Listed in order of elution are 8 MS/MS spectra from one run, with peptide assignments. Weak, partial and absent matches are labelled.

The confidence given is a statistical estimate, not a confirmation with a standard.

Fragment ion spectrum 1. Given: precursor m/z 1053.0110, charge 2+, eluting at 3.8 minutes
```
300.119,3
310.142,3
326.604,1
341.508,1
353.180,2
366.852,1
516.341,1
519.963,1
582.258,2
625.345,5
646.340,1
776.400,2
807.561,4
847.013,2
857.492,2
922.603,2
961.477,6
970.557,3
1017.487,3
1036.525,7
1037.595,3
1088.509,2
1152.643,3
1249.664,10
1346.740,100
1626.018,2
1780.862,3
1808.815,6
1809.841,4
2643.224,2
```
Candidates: unidentified

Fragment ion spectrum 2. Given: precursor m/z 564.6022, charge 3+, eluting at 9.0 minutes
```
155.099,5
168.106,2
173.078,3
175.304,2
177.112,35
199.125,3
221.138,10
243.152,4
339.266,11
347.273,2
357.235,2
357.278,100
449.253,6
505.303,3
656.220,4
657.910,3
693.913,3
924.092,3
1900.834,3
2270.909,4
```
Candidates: unknown

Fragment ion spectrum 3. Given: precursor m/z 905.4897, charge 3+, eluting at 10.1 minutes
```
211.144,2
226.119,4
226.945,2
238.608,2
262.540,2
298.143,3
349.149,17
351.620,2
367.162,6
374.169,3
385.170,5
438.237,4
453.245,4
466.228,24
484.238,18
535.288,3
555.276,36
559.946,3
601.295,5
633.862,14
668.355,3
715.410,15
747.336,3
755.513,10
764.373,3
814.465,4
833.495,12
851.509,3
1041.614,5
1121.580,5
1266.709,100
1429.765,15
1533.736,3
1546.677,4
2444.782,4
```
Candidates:
#1 QVSSVALNPFELYPQNLVNLNVQK (confidence 60%)
Assignments:
```
211.144,2 ?
226.119,4 int. PQ
226.945,2 ?
238.608,2 ?
262.540,2 ?
298.143,3 b3-NH3
349.149,17 ?
351.620,2 ?
367.162,6 ?
374.169,3 int. PFE
385.170,5 b4-NH3
438.237,4 ?
453.245,4 int. PQNL
466.228,24 ?
484.238,18 b5-NH3
535.288,3 ?
555.276,36 b6-NH3
559.946,3 ?
601.295,5 ?
633.862,14 y11++
668.355,3 b7-NH3
715.410,15 y6
747.336,3 ?
755.513,10 ?
764.373,3 ?
814.465,4 y7
833.495,12 ?
851.509,3 ?
1041.614,5 y9
1121.580,5 ?
1266.709,100 y11
1429.765,15 y12
1533.736,3 ?
1546.677,4 ?
2444.782,4 ?
```

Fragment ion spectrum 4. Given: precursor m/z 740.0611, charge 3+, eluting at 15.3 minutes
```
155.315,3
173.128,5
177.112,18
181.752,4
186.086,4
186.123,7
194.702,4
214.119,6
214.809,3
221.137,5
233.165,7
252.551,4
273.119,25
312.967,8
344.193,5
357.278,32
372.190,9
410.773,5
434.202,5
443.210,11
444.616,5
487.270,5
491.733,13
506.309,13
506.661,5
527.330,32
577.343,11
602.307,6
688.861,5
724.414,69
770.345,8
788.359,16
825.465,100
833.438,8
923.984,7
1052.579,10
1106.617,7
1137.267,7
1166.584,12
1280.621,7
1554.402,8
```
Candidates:
#1 LDSSHTFPPLANLTFALFAR (confidence 90%)
Monoisotopic mass: 2217.1582 Da; Bond coverage: 9 of 19; Order not shown by the fragments: L1-F7, L10-A11, L17-R20
Assignments:
```
155.315,3 ?
173.128,5 ?
177.112,18 ?
181.752,4 ?
186.086,4 int. AN
186.123,7 ?
194.702,4 ?
214.119,6 ?
214.809,3 ?
221.137,5 ?
233.165,7 ?
252.551,4 ?
273.119,25 ?
312.967,8 ?
344.193,5 ?
357.278,32 ?
372.190,9 ?
410.773,5 ?
434.202,5 b8-H2O++
443.210,11 b8++
444.616,5 ?
487.270,5 ?
491.733,13 b9++
506.309,13 y4
506.661,5 ?
527.330,32 ?
577.343,11 y5
602.307,6 ?
688.861,5 ?
724.414,69 y6
770.345,8 b7-H2O
788.359,16 b7
825.465,100 y7
833.438,8 ?
923.984,7 ?
1052.579,10 y9
1106.617,7 y10-NH3
1137.267,7 ?
1166.584,12 b11
1280.621,7 b12
1554.402,8 ?
```

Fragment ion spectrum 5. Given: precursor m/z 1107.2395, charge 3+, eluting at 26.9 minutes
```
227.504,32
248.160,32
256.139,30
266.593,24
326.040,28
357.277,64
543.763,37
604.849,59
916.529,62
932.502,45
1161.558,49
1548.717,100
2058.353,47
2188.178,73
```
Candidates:
#1 ILDEAFKVENALLTTIHSYTNDQNLLDTK (confidence 60%)
Assignments:
```
227.504,32 ?
248.160,32 y2
256.139,30 ?
266.593,24 ?
326.040,28 ?
357.277,64 ?
543.763,37 ?
604.849,59 ?
916.529,62 b8
932.502,45 ?
1161.558,49 y10
1548.717,100 y13
2058.353,47 ?
2188.178,73 ?
```

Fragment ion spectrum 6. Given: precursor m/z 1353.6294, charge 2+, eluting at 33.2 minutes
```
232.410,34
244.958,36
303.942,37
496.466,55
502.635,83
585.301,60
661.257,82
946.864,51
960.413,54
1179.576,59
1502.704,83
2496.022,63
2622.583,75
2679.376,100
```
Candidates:
#1 [Acetyl]-MTQEELDALMNGGDLENLEALETK (confidence 60%)
Assignments:
```
232.410,34 ?
244.958,36 ?
303.942,37 ?
496.466,55 ?
502.635,83 ?
585.301,60 ?
661.257,82 b5
946.864,51 ?
960.413,54 b8
1179.576,59 ?
1502.704,83 y14
2496.022,63 ?
2622.583,75 ?
2679.376,100 ?
```

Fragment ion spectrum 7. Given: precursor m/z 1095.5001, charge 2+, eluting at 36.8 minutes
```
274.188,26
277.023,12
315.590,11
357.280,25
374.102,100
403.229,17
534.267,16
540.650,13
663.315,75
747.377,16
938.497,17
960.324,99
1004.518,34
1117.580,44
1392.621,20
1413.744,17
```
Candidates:
#1 [Gln->pyro-Glu]-QDM[Oxidation]VDDQELLELVEMEVR (confidence 90%)
Monoisotopic mass: 2188.9868 Da; Bond coverage: 8 of 17; Order not shown by the fragments: Q1-M3, V4-E8, E11-V13, V17-R18
Assignments:
```
274.188,26 y2
277.023,12 ?
315.590,11 ?
357.280,25 ?
374.102,100 b3
403.229,17 y3
534.267,16 y4
540.650,13 ?
663.315,75 y5
747.377,16 ?
938.497,17 ?
960.324,99 b8
1004.518,34 y8
1117.580,44 y9
1392.621,20 ?
1413.744,17 ?
```

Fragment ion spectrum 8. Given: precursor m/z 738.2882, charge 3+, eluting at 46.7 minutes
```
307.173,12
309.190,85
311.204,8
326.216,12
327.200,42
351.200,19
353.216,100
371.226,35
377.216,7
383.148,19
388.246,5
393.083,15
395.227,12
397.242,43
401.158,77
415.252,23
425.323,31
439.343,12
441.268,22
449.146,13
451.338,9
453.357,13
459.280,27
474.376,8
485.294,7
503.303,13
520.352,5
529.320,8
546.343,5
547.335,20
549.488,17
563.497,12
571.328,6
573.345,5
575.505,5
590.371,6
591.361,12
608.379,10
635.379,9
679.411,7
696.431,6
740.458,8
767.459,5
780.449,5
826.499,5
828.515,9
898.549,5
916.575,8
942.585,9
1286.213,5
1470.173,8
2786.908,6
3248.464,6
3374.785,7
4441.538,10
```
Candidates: unassigned

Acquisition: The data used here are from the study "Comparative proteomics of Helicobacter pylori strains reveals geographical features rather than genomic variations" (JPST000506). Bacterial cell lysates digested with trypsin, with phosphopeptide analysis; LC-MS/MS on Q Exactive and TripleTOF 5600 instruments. Digestion was done with trypsin.